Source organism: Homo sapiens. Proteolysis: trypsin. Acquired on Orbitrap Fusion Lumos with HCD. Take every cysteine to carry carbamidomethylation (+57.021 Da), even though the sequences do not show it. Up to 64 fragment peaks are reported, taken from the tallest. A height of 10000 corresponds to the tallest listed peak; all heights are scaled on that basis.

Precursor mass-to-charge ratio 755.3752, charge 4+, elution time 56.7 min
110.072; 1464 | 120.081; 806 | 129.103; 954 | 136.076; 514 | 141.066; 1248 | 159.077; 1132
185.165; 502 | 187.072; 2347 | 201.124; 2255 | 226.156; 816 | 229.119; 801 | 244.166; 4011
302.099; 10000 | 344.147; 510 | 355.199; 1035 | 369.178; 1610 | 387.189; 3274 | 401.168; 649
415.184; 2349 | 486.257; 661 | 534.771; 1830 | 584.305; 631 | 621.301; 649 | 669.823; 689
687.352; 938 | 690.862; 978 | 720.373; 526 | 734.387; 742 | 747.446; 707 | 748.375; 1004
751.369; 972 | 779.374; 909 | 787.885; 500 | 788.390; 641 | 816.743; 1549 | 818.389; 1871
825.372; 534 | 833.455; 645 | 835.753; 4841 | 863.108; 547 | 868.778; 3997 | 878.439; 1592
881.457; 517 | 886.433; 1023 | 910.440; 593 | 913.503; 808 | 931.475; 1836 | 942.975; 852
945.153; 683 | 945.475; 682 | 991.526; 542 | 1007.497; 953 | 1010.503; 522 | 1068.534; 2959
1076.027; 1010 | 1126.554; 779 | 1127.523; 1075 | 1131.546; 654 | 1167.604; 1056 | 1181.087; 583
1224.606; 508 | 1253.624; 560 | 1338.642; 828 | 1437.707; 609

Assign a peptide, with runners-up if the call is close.
- ADDIVGPVTHEIFEN[+0.9840]NVVHLMWQEPK (prob. 0.90)
- ADDIVGPVTHEIFENN[+0.9840]VVHLMWQEPK (prob. 0.10)
Localization is not certain.

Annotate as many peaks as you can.
110.072	imm(H)
120.081	imm(F)
129.103	y1-H2O
159.077	a2
187.072	b2
201.124	internal-VT
226.156	y2-H2O
229.119	internal-DI
244.166	y2
302.099	b3
344.147	internal-DDI
355.199	y3-H2O
387.189	a4
415.184	b4
534.771	y8++
584.305	y9++
687.352	y5
690.862	y11++
748.375	y12++
751.369	y18+++
816.743	y20+++
818.389	y6
835.753	y21+++
868.778	y22+++
886.433	y14++
931.475	y7
942.975	y15++
1007.497	y16++
1068.534	y8
1076.027	y17++
1126.554	y18++
1167.604	y9
1224.606	y20++

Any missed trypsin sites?
There are none.

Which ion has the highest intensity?
m/z 302.099: b3, the first 3 residues (ADD), charge 1+.

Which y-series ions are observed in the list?
y2, y5, y6, y7, y8, y9, y11, y12, y14, y15, y16, y17, y18, y20, y21 and y22.